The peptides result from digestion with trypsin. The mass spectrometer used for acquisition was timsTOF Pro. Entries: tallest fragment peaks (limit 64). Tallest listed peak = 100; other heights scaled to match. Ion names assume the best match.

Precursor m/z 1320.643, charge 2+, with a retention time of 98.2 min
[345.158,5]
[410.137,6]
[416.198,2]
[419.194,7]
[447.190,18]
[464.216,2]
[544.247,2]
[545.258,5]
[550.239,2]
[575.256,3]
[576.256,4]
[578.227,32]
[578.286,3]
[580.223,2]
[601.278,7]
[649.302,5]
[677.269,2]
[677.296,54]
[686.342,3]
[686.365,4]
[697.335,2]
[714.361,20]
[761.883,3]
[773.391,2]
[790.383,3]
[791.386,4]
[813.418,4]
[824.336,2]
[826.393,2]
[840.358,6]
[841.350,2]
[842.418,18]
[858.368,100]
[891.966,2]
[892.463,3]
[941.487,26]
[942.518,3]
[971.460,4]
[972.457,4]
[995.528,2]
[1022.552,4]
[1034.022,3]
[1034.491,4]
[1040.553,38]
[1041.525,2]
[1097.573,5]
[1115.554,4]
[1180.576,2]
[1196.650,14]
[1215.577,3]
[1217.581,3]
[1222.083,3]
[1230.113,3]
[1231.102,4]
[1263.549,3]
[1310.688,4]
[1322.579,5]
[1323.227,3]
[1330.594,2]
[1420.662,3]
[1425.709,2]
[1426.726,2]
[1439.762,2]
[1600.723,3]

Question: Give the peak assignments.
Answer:
* 575.256 = y4
* 858.368 = y7
* 971.460 = y8
* 1215.577 = y10
* 1330.594 = y11
* 1600.723 = y14
* 345.158 = b3
* 416.198 = b4
* 544.247 = b5
* 601.278 = b6
* 941.487 = b9
* 1040.553 = b10
* 1097.573 = b11
* 1196.650 = b12
* 1310.688 = b13
* 1425.709 = b14
* 840.358 = y7-H2O
* 1022.552 = b10-H2O
* 410.137 = internal DYM
* 447.190 = internal PADY
* 578.227 = internal PADYM
* 677.296 = internal PADYMV
* 972.457 = y8 13C

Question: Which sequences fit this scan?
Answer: C[+57.0215]ALAQGVQIVGVNDPFIPADYMVY
Conf.: 99%
Not ruled out: none close